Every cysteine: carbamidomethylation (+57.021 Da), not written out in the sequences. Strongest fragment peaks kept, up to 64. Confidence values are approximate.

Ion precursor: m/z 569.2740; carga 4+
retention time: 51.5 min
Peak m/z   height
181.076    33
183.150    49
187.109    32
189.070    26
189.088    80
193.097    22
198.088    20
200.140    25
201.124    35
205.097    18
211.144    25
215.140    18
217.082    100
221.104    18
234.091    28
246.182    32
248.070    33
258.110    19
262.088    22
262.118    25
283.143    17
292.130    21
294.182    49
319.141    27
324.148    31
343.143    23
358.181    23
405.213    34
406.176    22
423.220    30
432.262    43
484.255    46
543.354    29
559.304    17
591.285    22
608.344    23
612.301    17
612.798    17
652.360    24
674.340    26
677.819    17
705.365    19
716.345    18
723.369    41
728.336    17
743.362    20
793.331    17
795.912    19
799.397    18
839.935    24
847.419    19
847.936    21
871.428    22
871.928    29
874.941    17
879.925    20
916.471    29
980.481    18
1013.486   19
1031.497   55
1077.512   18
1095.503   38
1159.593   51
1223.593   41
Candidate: LSCTASGFNIKDTYM(+15.99)HWVK (99%)
Elemental formula: C101H152N26O30S2
Mass error: +2.6 ppm
Observed mass: 2273.067 Da
Order not shown by the fragments: L1-S2, C3-A5, S6-G7, F8-I10, T13-H16, V18-K19
Peaks accounted for:
| m/z | ion |
|---|---|
| 201.124 | b2 |
| 246.182 | y2 |
| 343.143 | b3-18 |
| 432.262 | y3 |
| 612.301 | y9^2 |
| 612.798 | y9^2 iso1 |
| 652.360 | y5-64 |
| 799.397 | y12^2 |
| 871.428 | y14^2 |
| 871.928 | y14^2 iso1 |
| 916.471 | y7-64 |
| 980.481 | y7 |
| 1031.497 | y8-64 |
| 1095.503 | y8 |
| 1159.593 | y9-64 |
| 1223.593 | y9 |

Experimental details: Enzyme: trypsin. Fragmentation was carried out by HCD, with Q Exactive as the instrument.